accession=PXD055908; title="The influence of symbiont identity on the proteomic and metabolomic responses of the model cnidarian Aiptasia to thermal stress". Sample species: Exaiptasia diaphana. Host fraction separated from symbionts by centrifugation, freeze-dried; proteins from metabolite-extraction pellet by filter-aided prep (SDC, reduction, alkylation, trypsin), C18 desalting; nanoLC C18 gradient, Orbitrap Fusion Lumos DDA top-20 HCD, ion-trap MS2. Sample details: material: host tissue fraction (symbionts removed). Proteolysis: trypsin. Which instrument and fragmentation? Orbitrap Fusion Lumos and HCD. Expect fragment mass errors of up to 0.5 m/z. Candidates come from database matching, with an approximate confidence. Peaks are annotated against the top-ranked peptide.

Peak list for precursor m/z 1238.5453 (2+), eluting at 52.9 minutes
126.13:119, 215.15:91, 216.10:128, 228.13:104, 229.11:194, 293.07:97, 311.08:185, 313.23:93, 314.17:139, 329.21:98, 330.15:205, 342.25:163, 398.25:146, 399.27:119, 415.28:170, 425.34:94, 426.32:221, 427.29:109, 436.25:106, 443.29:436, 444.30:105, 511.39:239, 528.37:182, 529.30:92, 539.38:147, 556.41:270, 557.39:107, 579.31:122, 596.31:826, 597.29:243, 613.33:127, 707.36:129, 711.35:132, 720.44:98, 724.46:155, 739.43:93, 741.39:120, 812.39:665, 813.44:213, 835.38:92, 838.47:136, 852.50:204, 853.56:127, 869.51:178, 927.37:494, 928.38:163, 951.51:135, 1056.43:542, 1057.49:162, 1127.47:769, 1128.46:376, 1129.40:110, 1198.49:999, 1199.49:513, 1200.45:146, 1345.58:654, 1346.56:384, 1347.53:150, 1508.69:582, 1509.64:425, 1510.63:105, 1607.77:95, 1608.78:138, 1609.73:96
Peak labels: 436.25 -> y(3) +C[+57.0215]TR, 596.31 -> y(4) +C[+57.0215], 711.35 -> y(5) +D, 812.39 -> y(6) +T, 927.37 -> y(7) +D, 1056.43 -> y(8) +E, 1127.47 -> y(9) +A, 1198.49 -> y(10) +A, 1345.58 -> y(11) +F, 1508.69 -> y(12) +Y, 1607.77 -> y(13) +V, 215.15 -> b(2) +IT, 329.21 -> b(3) +N, 443.29 -> b(4) +N, 556.41 -> b(5) +L, 613.33 -> b(6) +G, 741.39 -> b(7) +Q, 869.51 -> b(8) +Q, 579.31 -> y(4)-17, 425.34 -> b(4)-18, 426.32 -> b(4)-17, 539.38 -> b(5)-17, 724.46 -> b(7)-17, 852.50 -> b(8)-17, 951.51 -> b(9)-17, 415.28 -> a(4), 528.37 -> a(5), 444.30 -> b(4) M+1, 557.39 -> b(5) M+1, 597.29 -> y(4) M+1, 813.44 -> y(6) M+1, 853.56 -> b(8)-17 M+1, 928.38 -> y(7) M+1, 1057.49 -> y(8) M+1, 1128.46 -> y(9) M+1, 1199.49 -> y(10) M+1, 1346.56 -> y(11) M+1, 1509.64 -> y(12) M+1
Sequence: ITNNLGQQVYFAAEDTDC[+57.0215]C[+57.0215]TR
P(correct): 0.99
Other contenders: none
Modified residues: carbamidomethylation on C18 and carbamidomethylation on C19
Monoisotopic mass: 2475.0795 Da
Matched intensity: 77%
Bond coverage: 17 of 20
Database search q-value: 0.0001
Protein match: Phospholipid scramblase (A0A913XR34)
Protein positions: 132-152
Organism: Exaiptasia diaphana
Order not shown by the fragments: I1-T2, C19-R21